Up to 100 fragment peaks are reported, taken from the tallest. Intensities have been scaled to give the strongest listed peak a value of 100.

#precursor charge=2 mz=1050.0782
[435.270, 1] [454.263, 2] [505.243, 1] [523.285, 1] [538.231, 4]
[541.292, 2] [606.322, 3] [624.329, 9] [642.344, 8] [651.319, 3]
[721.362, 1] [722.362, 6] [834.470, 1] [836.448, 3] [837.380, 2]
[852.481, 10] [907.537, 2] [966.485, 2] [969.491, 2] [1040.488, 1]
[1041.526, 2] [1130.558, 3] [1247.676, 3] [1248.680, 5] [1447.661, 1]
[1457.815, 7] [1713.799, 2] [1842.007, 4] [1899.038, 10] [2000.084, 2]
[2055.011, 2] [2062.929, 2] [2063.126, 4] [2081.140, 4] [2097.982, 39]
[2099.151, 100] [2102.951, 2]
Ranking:
* VTGPVSTPIPNEPVYLFLR	0.99
PTMs: none; Error: -2.1 ppm; Explained intensity: 64%; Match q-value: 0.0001; Observed mass: 2098.142 Da; Order not fixed by the main ion series: P4-V5, P8-I9, P10-E12, P13-L16, F17-R19
Identified fragments: 435.270: y3 | 454.263: b5 | 523.285: b6-H2O | 541.292: b6 | 624.329: b7-H2O | 642.344: b7 | 834.470: b9-H2O | 852.481: b9 | 907.537: y7 | 1247.676: y10 | 1457.815: y12 | 1842.007: y16 | 1899.038: y17 | 2000.084: y18 | 2099.151: precursor

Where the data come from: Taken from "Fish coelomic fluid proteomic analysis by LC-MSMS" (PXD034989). Enzyme: trypsin. Analysis was carried out on timsTOF Pro.